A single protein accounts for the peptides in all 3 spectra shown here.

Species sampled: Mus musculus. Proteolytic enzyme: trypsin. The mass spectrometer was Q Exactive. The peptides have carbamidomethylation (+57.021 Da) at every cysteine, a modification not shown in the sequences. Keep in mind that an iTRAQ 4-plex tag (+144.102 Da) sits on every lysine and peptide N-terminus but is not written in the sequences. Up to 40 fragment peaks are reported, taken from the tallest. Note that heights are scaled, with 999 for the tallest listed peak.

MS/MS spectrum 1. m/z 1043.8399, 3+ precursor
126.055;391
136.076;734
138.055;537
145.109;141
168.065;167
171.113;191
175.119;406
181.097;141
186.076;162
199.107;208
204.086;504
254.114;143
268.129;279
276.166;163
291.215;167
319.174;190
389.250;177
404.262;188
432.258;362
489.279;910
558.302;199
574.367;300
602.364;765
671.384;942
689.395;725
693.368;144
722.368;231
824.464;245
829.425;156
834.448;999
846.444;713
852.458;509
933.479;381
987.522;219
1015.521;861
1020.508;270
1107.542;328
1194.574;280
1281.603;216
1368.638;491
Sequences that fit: {"SSLGLSYYPTSSTSSVSSSSSSPSSWLTR": "99%"}
Fragment annotation:
136.08 immonium Y
145.11 whole tag
171.11 LG internal
175.12 y1
181.10 PT-H2O internal
199.11 PT internal
276.17 y2
319.17 b2
389.25 y3
404.26 a3
432.26 b3
489.28 b4
558.30 y4-NH3
574.37 a5
602.36 b5
671.38 b6-H2O
689.40 b6
824.46 a7
829.43 y7-NH3
834.45 b7-H2O
846.44 y7
852.46 b7
933.48 y8
987.52 a8
1015.52 b8
1020.51 y9
1107.54 y10
1194.57 y11
1281.60 y12
1368.64 y13

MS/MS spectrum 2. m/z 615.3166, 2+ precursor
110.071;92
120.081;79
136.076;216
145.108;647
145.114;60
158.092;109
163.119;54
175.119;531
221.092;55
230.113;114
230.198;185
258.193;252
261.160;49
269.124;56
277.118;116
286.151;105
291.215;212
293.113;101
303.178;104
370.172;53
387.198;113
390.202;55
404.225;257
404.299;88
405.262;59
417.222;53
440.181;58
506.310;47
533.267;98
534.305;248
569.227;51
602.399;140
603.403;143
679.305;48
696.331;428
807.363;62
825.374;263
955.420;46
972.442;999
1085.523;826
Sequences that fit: {"IFEYETQR": "99%"}
Fragment annotation:
120.08 immonium F
136.08 immonium Y
145.11 whole tag
158.09 y1-NH3
175.12 y1
230.11 TQ internal
230.20 a1
258.19 b1
277.12 FE internal
286.15 y2-NH3
293.11 EY internal
303.18 y2
387.20 y3-NH3
404.23 y3
405.26 b2
440.18 FEY internal
506.31 a3
533.27 y4
534.31 b3
569.23 FEYE internal
679.31 y5-NH3
696.33 y5
807.36 y6-H2O
825.37 y6
955.42 y7-NH3
972.44 y7

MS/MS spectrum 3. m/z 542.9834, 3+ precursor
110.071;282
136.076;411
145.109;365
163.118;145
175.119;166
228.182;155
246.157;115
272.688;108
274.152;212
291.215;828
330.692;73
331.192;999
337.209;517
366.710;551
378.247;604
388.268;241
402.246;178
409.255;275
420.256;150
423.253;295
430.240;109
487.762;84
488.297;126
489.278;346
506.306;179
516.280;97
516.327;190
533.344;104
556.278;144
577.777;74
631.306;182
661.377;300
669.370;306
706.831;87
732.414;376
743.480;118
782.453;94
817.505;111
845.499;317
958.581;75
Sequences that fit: {"KEDALLYQSK": "99%"}
Fragment annotation:
136.08 immonium Y
145.11 whole tag
291.22 y1
331.19 b3(2+)
366.71 b4(2+)
378.25 y2
423.25 b5(2+)
488.30 y3-H2O
489.28 y3-NH3
506.31 y3
661.38 b3
669.37 y4
732.41 b4
782.45 y5
817.51 a5
845.50 b5
958.58 b6

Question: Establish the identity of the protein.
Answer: Emerin (Emd, O08579).

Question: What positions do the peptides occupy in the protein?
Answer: IFEYETQR (38-45), KEDALLYQSK (80-89), SSLGLSYYPTSSTSSVSSSSSSPSSWLTR (176-204).

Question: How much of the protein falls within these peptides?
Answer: Of the 259 residues in the protein, the peptides cover 47, or 18%.